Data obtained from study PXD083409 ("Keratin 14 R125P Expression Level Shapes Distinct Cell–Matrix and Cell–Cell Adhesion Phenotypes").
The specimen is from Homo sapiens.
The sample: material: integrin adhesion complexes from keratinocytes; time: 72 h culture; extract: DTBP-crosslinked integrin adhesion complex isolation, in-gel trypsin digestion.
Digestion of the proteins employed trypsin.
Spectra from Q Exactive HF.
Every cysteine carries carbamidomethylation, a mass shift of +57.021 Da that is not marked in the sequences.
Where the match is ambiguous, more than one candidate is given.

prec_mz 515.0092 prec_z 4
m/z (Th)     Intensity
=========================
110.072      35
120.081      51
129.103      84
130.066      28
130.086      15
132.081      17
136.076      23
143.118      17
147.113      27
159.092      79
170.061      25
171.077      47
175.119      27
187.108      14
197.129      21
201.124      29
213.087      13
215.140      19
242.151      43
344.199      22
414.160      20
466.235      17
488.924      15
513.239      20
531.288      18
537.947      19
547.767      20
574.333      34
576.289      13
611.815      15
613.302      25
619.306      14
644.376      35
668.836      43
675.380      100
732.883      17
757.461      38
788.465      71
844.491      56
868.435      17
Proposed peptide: VDINAPDVEVHGPDW[+15.9949]HLK (very weak, 30%); other (moderate, 70%)
Annotated peaks:
- 147.113: y1
- 868.435: y7
- 129.103: y1-H2O
- 130.086: y1-NH3
- 187.108: a2
- 110.072: H immonium
- 159.092: W immonium